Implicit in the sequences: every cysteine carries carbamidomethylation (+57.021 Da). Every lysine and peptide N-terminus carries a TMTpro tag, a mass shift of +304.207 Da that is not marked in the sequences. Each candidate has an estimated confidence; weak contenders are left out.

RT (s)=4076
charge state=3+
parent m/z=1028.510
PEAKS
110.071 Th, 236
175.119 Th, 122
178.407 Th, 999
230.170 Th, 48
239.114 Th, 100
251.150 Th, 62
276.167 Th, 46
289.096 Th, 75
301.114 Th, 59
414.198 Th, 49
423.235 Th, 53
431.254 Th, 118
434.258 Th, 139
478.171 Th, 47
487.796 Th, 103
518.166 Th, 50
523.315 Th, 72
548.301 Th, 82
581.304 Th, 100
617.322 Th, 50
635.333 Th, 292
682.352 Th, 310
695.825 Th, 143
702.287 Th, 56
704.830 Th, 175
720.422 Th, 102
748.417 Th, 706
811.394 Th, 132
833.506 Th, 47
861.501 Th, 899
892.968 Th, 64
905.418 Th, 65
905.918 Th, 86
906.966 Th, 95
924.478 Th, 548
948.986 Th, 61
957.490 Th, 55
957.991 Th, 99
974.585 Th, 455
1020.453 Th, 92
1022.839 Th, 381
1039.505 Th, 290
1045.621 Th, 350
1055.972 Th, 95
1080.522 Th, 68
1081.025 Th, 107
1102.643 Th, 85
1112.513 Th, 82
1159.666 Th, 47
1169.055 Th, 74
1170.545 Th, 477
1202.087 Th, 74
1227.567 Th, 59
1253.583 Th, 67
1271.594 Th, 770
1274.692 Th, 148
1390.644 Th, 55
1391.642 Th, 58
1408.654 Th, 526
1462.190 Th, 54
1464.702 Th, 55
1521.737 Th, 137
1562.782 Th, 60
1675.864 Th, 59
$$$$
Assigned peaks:
110.071 → imm. H
175.119 → y1
239.114 → int HT
251.150 → int LH
276.167 → y2
289.096 → int CQ
301.114 → int AGGD
423.235 → y3
434.258 → b1
548.301 → b2
581.304 → y5
617.322 → b3-H2O
635.333 → b3
682.352 → y6
695.825 → y12-H2O^2
704.830 → y12^2
720.422 → a4
748.417 → b4
811.394 → y7
833.506 → a5
861.501 → b5
905.418 → y15^2
905.918 → y15^2 isotope
906.966 → b14^2
924.478 → y8
957.490 → b15^2
957.991 → b15^2 isotope
974.585 → b6
1022.839 → precursor-NH3^3
1039.505 → y9
1045.621 → b7
1080.522 → b17^2
1081.025 → b17^2 isotope
1102.643 → b8
1159.666 → b9
1170.545 → y10
1253.583 → y11-H2O
1271.594 → y11
1274.692 → b10
1390.644 → y12-H2O
1391.642 → y12-H2O isotope
1408.654 → y12
1521.737 → y13
1562.782 → b12
1675.864 → b13
Proposed sequence: ENSLILAGGDCQLHTMDLETGTFTR 99%
Modifications: only the fixed ones | Monoisotopic mass: 3082.5024 Da | Share of listed intensity explained: 80% | Backbone bonds with an ion: 22 of 24 | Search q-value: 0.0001 | From protein: THO complex subunit 6 (THOC6, Q86W42) | Residues: 138-162 | Residues whose order the peaks leave open: C11-Q12, G21-T22

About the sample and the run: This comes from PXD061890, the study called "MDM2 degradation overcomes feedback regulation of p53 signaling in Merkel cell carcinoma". Sample: Homo sapiens. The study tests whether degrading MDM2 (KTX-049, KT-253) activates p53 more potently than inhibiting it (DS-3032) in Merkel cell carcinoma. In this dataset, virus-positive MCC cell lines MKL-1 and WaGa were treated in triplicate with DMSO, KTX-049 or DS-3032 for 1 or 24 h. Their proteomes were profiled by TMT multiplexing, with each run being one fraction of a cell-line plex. Enzyme used for proteolysis: trypsin. Spectra were recorded on Orbitrap Fusion Lumos using HCD fragmentation.